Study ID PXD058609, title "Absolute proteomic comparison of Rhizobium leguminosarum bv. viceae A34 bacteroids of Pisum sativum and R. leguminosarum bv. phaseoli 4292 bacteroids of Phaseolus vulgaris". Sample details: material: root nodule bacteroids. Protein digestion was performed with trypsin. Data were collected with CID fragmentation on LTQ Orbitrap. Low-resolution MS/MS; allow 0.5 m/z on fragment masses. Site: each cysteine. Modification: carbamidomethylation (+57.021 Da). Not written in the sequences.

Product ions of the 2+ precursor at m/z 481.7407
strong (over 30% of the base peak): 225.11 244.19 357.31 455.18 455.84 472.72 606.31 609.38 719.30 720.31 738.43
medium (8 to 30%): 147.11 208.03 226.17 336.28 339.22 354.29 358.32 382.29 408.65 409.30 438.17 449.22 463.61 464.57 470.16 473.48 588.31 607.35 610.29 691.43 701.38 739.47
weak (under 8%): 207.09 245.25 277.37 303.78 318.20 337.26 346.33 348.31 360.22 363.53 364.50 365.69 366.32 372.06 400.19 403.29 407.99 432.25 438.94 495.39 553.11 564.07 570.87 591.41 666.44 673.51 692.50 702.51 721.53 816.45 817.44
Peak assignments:
- y1+, 147.11
- y2+, 244.19
- y3+, 357.31
- y5+, 609.38
- y6+, 738.43
- b2+, 225.11
- b3+, 354.29
- b5+, 606.31
- b6+, 719.30
- b7+, 816.45
- y3-H2O+, 339.22
- y5-H2O+, 591.41
- b2-H2O+, 207.09
- b3-H2O+, 336.28
- b5-H2O+, 588.31
- b6-H2O+, 701.38
- precursor-H2O++, 472.72
- y3+ iso1, 358.32
- b5+ iso1, 607.35
- y5+ iso1, 610.29
- b6-H2O+ iso1, 702.51
- b6+ iso1, 720.31
- y6+ iso1, 739.47
ID: SHEHDLPK, 0.99
Precursor mass error: +5.3 ppm; Share of listed intensity explained: 66%; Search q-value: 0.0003; Source protein: Large ribosomal subunit protein uL4 (rplD, B5ZYT6); Protein positions: 95-102; Protein's organism: Rhizobium leguminosarum; Observed mass: 961.467 Da; Residues the ladder does not order: S1-H2, H4-D5